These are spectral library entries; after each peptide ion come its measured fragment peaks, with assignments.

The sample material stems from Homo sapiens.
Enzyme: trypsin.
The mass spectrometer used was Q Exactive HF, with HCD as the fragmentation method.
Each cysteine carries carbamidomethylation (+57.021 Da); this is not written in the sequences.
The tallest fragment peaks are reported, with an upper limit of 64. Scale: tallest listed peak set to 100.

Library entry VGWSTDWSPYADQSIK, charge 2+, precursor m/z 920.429
101.071 (3%) Q immonium
110.072 (8%)
120.081 (4%)
129.102 (9%) a2
130.065 (12%)
130.086 (5%) y1-NH3
132.081 (7%)
136.075 (6%) Y immonium
147.113 (9%) y1
157.097 (5%) b2
159.091 (100%) W immonium
175.119 (4%)
187.086 (8%)
195.088 (8%)
216.115 (5%)
233.128 (4%) internal-PY-CO
234.145 (4%)
244.109 (16%) internal-GW
257.091 (3%)
260.196 (3%) y2
261.123 (4%) internal-PY
274.118 (7%) internal-WS
276.145 (4%)
286.102 (3%) internal-STD-H2O
294.154 (4%)
302.113 (3%) internal-DW
304.113 (4%) internal-STD
313.114 (4%)
331.142 (5%) internal-GWS
332.161 (5%) internal-PYA
343.176 (9%) b3
347.229 (9%) y3
412.199 (4%) b4-H2O
430.208 (8%) b4
447.186 (12%) internal-PYAD
457.277 (6%) y4-H2O
458.260 (9%) y4-NH3
464.212 (4%)
472.181 (3%)
475.287 (17%) y4
490.191 (5%) internal-WSTD
534.218 (5%)
547.210 (3%)
551.253 (5%)
562.325 (3%)
575.243 (8%) internal-PYADQ
590.314 (13%) y5
644.264 (6%)
646.277 (4%) b6
661.350 (13%) y6
662.267 (7%)
731.295 (4%)
749.301 (3%)
757.345 (4%)
793.378 (6%)
824.412 (6%) y7
903.457 (4%) y8-H2O
990.485 (5%) y9-H2O
1008.498 (41%) y9
1035.508 (5%)
1194.578 (17%) y10
1309.604 (10%) y11
1410.655 (8%) y12
1497.682 (9%) y13
ID confidence: 0.99